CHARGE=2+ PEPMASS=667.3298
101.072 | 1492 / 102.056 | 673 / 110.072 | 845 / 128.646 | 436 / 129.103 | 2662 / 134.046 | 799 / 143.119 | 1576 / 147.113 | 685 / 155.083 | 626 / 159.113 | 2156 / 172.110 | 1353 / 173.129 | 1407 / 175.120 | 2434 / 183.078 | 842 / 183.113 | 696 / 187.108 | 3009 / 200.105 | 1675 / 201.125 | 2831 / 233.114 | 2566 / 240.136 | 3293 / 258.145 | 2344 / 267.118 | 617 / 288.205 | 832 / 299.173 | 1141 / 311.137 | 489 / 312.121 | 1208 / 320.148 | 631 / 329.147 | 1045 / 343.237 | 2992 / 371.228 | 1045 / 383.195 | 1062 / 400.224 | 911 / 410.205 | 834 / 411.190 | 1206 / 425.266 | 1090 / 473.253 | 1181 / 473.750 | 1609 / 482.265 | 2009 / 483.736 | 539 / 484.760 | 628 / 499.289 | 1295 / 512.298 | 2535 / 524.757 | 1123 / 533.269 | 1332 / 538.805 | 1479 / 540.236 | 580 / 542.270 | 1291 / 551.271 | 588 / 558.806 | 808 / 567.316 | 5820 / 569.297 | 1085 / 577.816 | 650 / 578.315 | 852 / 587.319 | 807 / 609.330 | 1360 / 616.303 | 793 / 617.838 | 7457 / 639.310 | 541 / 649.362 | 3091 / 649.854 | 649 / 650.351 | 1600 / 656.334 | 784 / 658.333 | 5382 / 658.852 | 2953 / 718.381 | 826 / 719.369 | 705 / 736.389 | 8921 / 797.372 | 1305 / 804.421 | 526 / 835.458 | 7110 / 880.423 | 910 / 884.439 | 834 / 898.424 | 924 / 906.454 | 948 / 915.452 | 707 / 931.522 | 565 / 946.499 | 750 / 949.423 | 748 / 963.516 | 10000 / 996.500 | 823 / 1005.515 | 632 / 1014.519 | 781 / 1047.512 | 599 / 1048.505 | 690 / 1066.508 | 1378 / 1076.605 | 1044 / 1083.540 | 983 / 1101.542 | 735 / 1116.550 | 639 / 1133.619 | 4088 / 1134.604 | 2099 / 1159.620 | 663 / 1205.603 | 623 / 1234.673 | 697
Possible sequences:
1) QAEVEKETVSVD - 99%
Mods: none
Precursor mass error: +3.1 ppm
Intensity explained: 21%
Cleavages seen: 8 of 11
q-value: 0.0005
From protein: Electron transfer flavoprotein subunit alpha (DEACI_0460, A0A8S0WVS4)
Position in protein: 173-184
Species: Acididesulfobacillus acetoxydans
Peptide ends: one end was not made by the enzyme
Order not fixed by the main ion series: E5-T8
Peak assignments:
m/z 101.072: a1
m/z 102.056: imm E
m/z 134.046: y1
m/z 172.110: a2
m/z 183.078: b2-NH3
m/z 200.105: b2
m/z 233.114: y2
m/z 311.137: b3-H2O
m/z 312.121: b3-NH3
m/z 320.148: y3
m/z 329.147: b3
m/z 410.205: b4-H2O
m/z 411.190: b4-NH3
m/z 540.236: b5-NH3
m/z 542.270: b10-H2O^2
m/z 551.271: b10^2
m/z 658.333: prec-H2O^2
m/z 797.372: b7-NH3
m/z 898.424: b8-NH3
m/z 906.454: y8
m/z 915.452: b8
m/z 996.500: b9-H2O
m/z 1005.515: y9
m/z 1014.519: b9
m/z 1083.540: b10-H2O
m/z 1101.542: b10
m/z 1116.550: y10-H2O
m/z 1205.603: y11

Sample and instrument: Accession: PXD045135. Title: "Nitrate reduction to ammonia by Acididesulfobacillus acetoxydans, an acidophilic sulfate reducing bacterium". The sample originates from Acididesulfobacillus acetoxydans. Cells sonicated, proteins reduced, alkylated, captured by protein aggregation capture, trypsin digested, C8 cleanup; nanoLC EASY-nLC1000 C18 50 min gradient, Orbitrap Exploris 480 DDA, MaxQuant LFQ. Sample conditions: strain: DSM 29876; material: cells; medium: anoxic basal medium with glycerol and yeast extract; time: mid-exponential phase; treatment: sulfate as electron acceptor (20 mM sulfate). The proteins were cleaved with trypsin. Instrument: Orbitrap Exploris 480 (fragmentation by HCD).